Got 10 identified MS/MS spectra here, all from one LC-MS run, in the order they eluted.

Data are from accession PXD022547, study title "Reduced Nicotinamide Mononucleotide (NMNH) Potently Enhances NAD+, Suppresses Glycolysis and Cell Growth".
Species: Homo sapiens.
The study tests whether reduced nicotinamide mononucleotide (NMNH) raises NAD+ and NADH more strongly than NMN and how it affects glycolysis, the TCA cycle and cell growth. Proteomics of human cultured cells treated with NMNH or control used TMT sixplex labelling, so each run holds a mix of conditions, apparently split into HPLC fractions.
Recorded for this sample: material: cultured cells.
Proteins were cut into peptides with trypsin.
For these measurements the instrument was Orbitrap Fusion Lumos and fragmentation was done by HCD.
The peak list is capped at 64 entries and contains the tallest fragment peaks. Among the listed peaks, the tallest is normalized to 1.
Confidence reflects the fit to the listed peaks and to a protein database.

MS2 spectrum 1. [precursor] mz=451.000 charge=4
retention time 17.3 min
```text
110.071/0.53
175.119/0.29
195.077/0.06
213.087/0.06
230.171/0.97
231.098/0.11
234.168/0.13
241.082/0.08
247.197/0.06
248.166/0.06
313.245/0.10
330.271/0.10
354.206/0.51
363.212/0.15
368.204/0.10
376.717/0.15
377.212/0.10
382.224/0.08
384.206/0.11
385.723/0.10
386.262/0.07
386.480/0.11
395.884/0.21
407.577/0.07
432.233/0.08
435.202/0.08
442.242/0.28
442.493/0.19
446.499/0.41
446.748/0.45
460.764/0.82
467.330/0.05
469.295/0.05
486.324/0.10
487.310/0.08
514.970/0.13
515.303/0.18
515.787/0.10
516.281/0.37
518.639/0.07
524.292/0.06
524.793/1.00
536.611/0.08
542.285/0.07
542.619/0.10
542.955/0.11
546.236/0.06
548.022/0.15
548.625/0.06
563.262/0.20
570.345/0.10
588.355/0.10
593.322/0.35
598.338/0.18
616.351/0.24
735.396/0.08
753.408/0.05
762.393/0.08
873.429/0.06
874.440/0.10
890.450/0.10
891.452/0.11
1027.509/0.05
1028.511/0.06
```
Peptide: EEK(tmt)HQK(tmt)QMER
Match confidence: 99%
Annotated peaks:
  524.79 y6(2+)
  230.17 intact tag
  460.76 y5(2+)
  110.07 Imm-H
  446.75 parent-17(4+)
  446.50 parent-18(4+)
  516.28 y6-17(2+)
  593.32 y7(2+)
  175.12 y1
  616.35 b3
  395.88 y7(3+)
  563.26 y4
  598.34 b3-18
  515.30 y8(3+) isotope
  514.97 y8(3+)
  231.10 a2
  386.48 y8(4+)
  588.36 a3
  486.32 internal QK(tmt)
  368.20 b4-18(2+)
  377.21 b4(2+)
  515.79 y6-18(2+)
  735.40 b4-18
  432.23 b5-18(2+)
  435.20 y3
  241.08 b2-18
  487.31 internal EK(tmt)
  546.24 y4-17
  469.30 internal EK(tmt)-18
  753.41 b4

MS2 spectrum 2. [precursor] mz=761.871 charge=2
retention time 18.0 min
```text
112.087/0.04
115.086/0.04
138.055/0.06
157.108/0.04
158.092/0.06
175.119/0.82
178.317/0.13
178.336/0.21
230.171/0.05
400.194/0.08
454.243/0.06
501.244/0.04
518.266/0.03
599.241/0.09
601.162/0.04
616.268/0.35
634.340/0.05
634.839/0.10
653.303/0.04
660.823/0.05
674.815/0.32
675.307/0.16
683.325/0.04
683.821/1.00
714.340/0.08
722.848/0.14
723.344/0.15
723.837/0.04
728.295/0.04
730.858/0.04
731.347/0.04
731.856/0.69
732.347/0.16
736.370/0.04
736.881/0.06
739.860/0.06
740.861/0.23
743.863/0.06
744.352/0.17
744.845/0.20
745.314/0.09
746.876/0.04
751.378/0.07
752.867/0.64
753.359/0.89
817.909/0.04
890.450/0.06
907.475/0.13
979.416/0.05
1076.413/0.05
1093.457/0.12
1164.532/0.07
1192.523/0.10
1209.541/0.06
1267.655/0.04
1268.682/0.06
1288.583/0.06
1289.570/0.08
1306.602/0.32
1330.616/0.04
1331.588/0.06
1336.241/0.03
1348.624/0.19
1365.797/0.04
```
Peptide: RGGETDEFSNVRR
Match confidence: 99%
Annotated peaks:
  683.82 y12(2+)
  753.36 parent-17(2+)
  175.12 y1
  752.87 parent-18(2+)
  616.27 b6
  674.82 b12(2+)
  1348.62 b12
  675.31 y12-17(2+)
  907.48 y7
  1093.46 b10
  1192.52 b11
  745.31 b7
  599.24 b6-17
  400.19 b4
  1164.53 a11
  1331.59 b12-17
  158.09 y1-17
  890.45 y7-17
  454.24 y7(2+)
  979.42 b9
  157.11 y1-18
  112.09 Imm-R-17
  501.24 b5
  1330.62 b12-18

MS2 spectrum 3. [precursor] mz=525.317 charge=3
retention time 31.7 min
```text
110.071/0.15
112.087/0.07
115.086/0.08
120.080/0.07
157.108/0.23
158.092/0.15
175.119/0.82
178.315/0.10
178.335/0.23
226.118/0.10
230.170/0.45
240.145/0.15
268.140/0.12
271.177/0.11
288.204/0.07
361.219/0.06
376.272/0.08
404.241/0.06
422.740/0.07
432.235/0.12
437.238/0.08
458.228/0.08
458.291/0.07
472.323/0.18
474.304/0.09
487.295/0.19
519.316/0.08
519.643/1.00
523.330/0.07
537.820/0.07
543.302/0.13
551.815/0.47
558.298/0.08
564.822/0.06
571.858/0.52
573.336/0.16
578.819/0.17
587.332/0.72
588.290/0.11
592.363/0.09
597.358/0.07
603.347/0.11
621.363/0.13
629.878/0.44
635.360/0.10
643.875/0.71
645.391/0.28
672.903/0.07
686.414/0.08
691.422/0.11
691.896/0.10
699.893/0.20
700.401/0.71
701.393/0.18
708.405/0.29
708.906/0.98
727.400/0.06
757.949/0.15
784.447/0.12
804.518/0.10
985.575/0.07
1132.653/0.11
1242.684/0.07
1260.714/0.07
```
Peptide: RQFPSK(tmt)EALIR
Match confidence: 99%
Annotated peaks:
  519.64 parent-17(3+)
  175.12 y1
  587.33 b8(2+)
  643.88 b9(2+)
  571.86 y8(2+)
  551.82 b7(2+)
  230.17 intact tag
  645.39 y9(2+)
  157.11 y1-18
  487.30 b6(2+)
  472.32 y4
  578.82 b8-17(2+)
  158.09 y1-17
  543.30 b7-17(2+)
  432.24 b3
  268.14 b2-17
  271.18 y2-17
  691.90 b10-17(2+)
  635.36 b9-17(2+)
  519.32 parent-18(3+)
  523.33 y7(2+)
  120.08 Imm-F
  288.20 y2
  112.09 Imm-R-17
  404.24 a3

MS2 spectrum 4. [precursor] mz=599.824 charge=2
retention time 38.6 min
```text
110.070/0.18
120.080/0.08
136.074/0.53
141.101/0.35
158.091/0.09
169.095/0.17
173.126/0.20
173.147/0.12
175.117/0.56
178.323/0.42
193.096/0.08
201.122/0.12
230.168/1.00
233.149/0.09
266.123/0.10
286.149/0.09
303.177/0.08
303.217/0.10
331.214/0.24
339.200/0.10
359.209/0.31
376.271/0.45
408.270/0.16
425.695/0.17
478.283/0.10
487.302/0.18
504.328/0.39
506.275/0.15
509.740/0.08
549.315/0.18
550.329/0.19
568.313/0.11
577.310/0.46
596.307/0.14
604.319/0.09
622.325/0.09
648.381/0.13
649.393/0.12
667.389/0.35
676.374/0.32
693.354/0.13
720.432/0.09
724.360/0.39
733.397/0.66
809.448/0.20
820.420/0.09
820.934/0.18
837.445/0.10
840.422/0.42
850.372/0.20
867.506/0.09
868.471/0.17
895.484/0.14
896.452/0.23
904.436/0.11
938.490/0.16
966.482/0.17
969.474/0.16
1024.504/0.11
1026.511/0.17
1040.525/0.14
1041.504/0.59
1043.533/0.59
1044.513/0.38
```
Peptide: (tmt)-EFAVGYQR
Match confidence: 99%
Annotated peaks:
  230.17 intact tag
  733.40 b5
  175.12 y1
  136.07 Imm-Y
  577.31 b3
  840.42 y7
  676.37 b4
  359.21 b1
  331.21 a1
  896.45 b6
  549.32 a3
  506.28 b2
  693.35 y6
  648.38 a4
  1024.50 b7
  478.28 a2
  286.15 y2-17
  158.09 y1-17
  622.33 y5
  303.18 y2
  120.08 Imm-F

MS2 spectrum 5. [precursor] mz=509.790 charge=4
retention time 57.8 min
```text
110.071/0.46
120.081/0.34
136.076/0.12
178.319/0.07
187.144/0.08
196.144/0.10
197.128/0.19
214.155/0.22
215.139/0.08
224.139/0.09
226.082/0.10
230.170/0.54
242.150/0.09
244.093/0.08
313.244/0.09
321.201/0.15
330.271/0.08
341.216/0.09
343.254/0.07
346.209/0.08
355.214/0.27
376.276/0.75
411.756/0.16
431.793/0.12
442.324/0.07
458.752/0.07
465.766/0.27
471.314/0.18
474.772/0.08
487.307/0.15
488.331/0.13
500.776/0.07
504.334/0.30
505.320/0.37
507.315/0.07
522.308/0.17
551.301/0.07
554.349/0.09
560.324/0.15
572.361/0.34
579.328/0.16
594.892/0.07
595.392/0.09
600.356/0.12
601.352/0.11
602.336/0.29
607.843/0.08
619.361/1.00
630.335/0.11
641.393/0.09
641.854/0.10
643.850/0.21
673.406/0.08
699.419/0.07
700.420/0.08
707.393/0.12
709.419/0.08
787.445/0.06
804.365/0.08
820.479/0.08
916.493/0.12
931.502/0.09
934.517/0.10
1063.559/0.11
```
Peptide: QLFSDK(tmt)LNEINEK(tmt)
Match confidence: 85%
Annotated peaks:
  619.36 y3
  376.28 y1
  230.17 intact tag
  505.32 y2
  120.08 Imm-F
  602.34 y3-17
  465.77 b6-18(2+)
  214.16 a2
  643.85 b9-18(2+)
  522.31 b7-18(2+)
  579.33 b8-18(2+)
  560.32 internal SDK(tmt)
  487.31 y2-18
  707.39 internal FSDK(tmt)
  601.35 y3-18
  226.08 internal NE-18
  224.14 b2-18
  931.50 b6-17
  242.15 b2
  474.77 b6(2+)
  700.42 internal DK(tmt)LN
  244.09 internal NE
  673.41 internal SDK(tmt)L

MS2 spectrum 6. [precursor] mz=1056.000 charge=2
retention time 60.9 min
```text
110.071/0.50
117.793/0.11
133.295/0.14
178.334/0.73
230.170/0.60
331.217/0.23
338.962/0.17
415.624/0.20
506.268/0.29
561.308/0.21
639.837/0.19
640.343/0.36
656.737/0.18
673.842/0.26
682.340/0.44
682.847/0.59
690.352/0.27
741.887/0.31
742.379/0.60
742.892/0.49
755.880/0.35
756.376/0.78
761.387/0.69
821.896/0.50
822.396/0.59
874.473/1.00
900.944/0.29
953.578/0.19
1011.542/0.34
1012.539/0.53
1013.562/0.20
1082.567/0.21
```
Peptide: (tmt)-TTEEALHASHGFMWYT isolated at M+1
Match confidence: 99%
Annotated peaks:
  874.47 b6
  756.38 b12(2+) isotope
  761.39 b5
  230.17 intact tag
  682.85 b11(2+) isotope
  110.07 Imm-H
  682.34 b11(2+)
  755.88 b12(2+)
  690.35 b4
  331.22 b1
  1082.57 b8
  561.31 b3

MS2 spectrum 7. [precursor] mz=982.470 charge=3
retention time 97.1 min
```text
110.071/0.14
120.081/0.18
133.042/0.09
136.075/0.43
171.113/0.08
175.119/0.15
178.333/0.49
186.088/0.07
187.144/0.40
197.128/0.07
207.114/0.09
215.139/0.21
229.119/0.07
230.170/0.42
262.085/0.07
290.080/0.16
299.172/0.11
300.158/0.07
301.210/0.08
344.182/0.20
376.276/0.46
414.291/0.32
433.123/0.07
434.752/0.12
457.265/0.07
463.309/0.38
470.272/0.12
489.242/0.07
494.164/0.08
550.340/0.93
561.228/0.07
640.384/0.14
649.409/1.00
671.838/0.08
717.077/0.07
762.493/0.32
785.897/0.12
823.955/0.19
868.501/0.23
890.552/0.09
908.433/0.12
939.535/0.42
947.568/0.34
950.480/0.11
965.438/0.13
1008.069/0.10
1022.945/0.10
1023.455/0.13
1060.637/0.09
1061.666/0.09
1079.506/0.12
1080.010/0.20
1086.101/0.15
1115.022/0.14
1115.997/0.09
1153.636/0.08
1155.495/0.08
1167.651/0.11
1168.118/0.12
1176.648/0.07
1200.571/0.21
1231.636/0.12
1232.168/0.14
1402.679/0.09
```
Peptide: TIELSDDDFLGEC(cam)EC(cam)TLGQIVSSK(tmt)
Match confidence: 90%
Annotated peaks:
  649.41 y4
  550.34 y3
  376.28 y1
  230.17 intact tag
  187.14 a2
  463.31 y2
  947.57 y7
  762.49 y5
  215.14 b2
  344.18 b3
  120.08 Imm-F
  299.17 internal LGQ
  890.55 y6
  133.04 Imm-C(cam)
  457.27 b4
  300.16 internal LGE
  433.12 internal SDDD
  197.13 b2-18

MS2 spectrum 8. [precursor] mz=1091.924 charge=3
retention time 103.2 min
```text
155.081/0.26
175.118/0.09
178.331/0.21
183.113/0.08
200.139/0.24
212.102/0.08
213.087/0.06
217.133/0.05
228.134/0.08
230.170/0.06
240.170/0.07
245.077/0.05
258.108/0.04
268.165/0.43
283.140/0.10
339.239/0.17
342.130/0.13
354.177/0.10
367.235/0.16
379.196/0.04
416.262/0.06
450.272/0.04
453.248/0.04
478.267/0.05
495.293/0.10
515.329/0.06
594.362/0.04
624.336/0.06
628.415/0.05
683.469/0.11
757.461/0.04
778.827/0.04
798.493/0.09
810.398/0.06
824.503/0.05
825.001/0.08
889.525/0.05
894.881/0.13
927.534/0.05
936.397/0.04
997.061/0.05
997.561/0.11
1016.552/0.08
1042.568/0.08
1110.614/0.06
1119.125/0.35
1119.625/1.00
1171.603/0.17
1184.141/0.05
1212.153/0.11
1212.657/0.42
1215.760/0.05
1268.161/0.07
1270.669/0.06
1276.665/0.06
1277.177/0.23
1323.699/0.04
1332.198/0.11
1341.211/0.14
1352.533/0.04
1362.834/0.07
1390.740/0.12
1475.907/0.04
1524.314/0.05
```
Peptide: NLPGLVQEGEPFSEEATLFTK(tmt)ELVLQR
Match confidence: 99%
Annotated peaks:
  268.17 internal LPG
  1119.13 y17(2+)
  200.14 a2
  367.24 internal PGLV
  1212.15 y19(2+)
  1332.20 y21-17(2+)
  997.56 y15(2+) isotope
  495.29 b5
  175.12 y1
  825.00 y12(2+) isotope
  228.13 b2
  1362.83 y9
  1268.16 y20-17(2+)
  1276.67 y20(2+)
  230.17 intact tag
  515.33 y4
  416.26 y3
  624.34 internal PGLVQE
  1110.61 y17-17(2+)
  1215.76 y8
  824.50 y12(2+)
  478.27 b5-17
  997.06 y15(2+)
  628.42 y5
  1475.91 y10
  757.46 y6
  594.36 b6

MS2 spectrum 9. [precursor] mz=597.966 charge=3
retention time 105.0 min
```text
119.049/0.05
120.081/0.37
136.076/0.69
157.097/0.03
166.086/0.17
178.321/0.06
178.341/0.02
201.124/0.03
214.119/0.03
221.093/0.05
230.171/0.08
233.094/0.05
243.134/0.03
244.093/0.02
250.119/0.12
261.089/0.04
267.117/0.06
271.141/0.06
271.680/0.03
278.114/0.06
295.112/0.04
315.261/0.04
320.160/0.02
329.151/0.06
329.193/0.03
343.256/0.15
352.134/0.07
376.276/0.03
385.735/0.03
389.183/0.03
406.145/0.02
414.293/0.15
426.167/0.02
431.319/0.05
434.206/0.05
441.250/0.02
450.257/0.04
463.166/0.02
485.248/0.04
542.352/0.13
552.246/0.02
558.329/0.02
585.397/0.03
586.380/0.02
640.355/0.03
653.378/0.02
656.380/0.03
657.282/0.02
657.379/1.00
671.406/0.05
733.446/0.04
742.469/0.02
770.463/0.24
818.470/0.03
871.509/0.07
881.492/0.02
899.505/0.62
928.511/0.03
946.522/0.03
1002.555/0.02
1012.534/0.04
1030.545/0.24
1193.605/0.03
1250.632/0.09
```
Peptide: (tmt)-IAQDLEMYGVNYF
Match confidence: 99%
Annotated peaks:
  657.38 b4
  136.08 Imm-Y
  899.51 b6
  120.08 Imm-F
  1030.55 b7
  770.46 b5
  166.09 y1
  414.29 b2
  343.26 b1
  542.35 b3
  250.12 internal NY-28
  1250.63 b9
  230.17 intact tag
  352.13 internal MYG
  871.51 a6
  329.15 y2
  271.14 internal GVN
  278.11 internal NY
  267.12 internal MY-28
  221.09 internal YG
  434.21 internal YGVN
  233.09 internal EM-28
  315.26 a1
  1012.53 b7-18
  295.11 internal MY
  261.09 internal EM
  1193.61 b8
  157.10 internal GV
  243.13 internal LE
  214.12 internal VN
  640.36 b4-17
  742.47 a5
  881.49 b6-18
  426.17 y3-17
  1002.56 a7
  244.09 internal QD
  320.16 internal YGV

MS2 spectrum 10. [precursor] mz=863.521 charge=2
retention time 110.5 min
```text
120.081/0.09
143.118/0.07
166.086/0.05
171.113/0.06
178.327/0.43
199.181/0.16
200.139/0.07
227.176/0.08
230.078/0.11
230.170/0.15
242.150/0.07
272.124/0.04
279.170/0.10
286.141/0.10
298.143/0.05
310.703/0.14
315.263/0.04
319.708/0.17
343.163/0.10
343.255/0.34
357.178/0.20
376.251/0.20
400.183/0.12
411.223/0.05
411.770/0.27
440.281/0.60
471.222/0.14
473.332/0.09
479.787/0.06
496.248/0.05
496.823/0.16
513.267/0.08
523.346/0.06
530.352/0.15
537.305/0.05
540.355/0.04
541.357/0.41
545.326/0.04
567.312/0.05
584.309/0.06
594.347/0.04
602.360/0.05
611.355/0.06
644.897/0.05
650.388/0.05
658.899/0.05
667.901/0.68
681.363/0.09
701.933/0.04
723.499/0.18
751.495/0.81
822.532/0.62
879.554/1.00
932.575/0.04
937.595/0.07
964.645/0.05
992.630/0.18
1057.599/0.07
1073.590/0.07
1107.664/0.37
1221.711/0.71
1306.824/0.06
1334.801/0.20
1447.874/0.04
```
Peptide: (tmt)-LPTPIAGLDNIILF
Match confidence: 99%
Annotated peaks:
  879.55 b7
  751.50 b5
  1221.71 b10
  822.53 b6
  541.36 b3
  1107.66 b9
  343.26 b1
  357.18 internal AGLD
  1334.80 b11
  992.63 b8
  723.50 a5
  199.18 internal II-28
  230.17 intact tag
  400.18 internal GLDN
  230.08 internal DN
  286.14 internal GLD
  279.17 y2
  343.16 internal LDN
  120.08 Imm-F
  227.18 internal II
  143.12 internal GL-28
  242.15 internal IAG
  523.35 b3-18
  171.11 internal GL
  964.65 a8
  567.31 internal PIAGLD
  166.09 y1
  537.31 internal PTPIAG
  602.36 y5-17
  315.26 a1
  1447.87 b12